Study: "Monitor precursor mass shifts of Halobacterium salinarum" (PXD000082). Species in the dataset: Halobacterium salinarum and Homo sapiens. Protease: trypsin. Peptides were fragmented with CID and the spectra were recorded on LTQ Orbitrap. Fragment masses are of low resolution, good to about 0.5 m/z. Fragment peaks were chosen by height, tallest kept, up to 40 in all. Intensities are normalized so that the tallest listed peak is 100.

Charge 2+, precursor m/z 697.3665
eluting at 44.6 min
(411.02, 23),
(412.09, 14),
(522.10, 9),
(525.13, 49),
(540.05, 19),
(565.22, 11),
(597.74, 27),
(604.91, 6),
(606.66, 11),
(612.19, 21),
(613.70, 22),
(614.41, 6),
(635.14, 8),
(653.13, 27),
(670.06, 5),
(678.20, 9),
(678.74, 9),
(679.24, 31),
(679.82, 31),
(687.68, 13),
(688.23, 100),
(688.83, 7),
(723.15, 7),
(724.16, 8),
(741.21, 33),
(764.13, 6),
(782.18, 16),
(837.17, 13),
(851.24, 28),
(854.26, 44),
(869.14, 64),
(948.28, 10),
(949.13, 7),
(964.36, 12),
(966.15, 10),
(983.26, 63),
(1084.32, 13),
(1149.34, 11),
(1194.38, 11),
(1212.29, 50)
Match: LINALSELETQY (prob. 0.99)
Mods: none | Chemical formula: C62H100N14O22 | Calculated monoisotopic mass: 1392.7137 Da | Precursor mass error: +3.4 ppm | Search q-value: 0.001 | Protein: DNA-directed RNA polymerase subunit Rpo1N (rpo1N, P0CX02) | Position in protein: 880-891 | Species: Halobacterium salinarum
Peak identities:
- y(3), 411.02
- y(4), 540.05
- y(5), 653.13
- y(6), 782.18
- y(7), 869.14
- b(4), 412.09
- b(5), 525.13
- b(6), 612.19
- b(7), 741.21
- b(8), 854.26
- b(9), 983.26
- b(10), 1084.32
- y(4)-H2O, 522.10
- y(5)-H2O, 635.14
- y(6)-H2O, 764.13
- y(7)-H2O, 851.24
- y(8)-H2O, 964.36
- y(10)-H2O, 1149.34
- b(7)-H2O, 723.15
- b(7)-NH3, 724.16
- b(11)-H2O, 1194.38
- parent-H2O²⁺, 688.23